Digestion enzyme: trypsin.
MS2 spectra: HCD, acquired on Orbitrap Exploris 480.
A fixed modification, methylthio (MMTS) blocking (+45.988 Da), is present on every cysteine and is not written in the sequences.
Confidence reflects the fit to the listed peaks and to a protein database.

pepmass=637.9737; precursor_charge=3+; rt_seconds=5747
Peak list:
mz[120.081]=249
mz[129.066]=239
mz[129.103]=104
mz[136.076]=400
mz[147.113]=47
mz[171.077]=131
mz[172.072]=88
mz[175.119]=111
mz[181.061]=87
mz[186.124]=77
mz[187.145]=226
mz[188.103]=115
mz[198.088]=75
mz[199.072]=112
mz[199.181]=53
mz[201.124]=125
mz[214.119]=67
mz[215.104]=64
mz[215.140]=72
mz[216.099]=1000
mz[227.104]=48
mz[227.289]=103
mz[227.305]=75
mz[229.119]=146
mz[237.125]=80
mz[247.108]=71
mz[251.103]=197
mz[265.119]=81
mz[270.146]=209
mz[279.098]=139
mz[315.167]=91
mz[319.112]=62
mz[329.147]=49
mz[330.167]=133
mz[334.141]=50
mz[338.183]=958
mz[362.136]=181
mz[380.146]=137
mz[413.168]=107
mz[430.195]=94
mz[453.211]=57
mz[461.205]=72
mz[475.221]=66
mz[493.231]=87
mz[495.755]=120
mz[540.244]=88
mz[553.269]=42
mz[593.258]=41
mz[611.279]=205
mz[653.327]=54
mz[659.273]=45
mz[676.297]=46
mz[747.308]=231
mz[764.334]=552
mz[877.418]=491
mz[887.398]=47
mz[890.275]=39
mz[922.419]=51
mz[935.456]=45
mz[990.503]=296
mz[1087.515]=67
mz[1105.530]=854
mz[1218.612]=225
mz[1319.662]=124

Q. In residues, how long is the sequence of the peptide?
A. A total of 16 residues.

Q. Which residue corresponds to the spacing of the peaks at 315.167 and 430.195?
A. Measured gap 115.028 versus residue mass 115.027: a match to aspartate (D).

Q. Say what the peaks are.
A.
b2: 216.10
y2: 338.18
y9: 1105.53
y6: 764.33
y7: 877.42
Imm-Y: 136.08
y8: 990.50
y6-NH3: 747.31
internal-TI-CO: 187.15
y10: 1218.61
y5: 611.28
internal-DY-CO: 251.10
internal-DYT-H2O: 362.14
internal-ID: 229.12
internal-DY: 279.10
internal-DYT: 380.15
internal-TID: 330.17
internal-ID-CO: 201.12
y11: 1319.66
y8++: 495.76
a2: 188.10
b2-NH3: 199.07
y1: 175.12
b4-NH3: 413.17
b4: 430.20
b3: 315.17
y4: 540.24
internal-DYTI: 493.23
internal-YT: 265.12
internal-YT-CO: 237.13
internal-NV-CO: 186.12
b2-H2O: 198.09
internal-TI: 215.14
internal-YT-H2O: 247.11
internal-NV: 214.12
y9-H2O: 1087.52
internal-VD: 215.10
y3: 453.21
b8: 922.42
internal-NVD: 329.15
b6-H2O: 676.30
y9++: 553.27
b5: 593.26

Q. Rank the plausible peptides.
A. TNVDYTIDLLH[Oxidation]ASDYR
Estimated confidence: fairly confident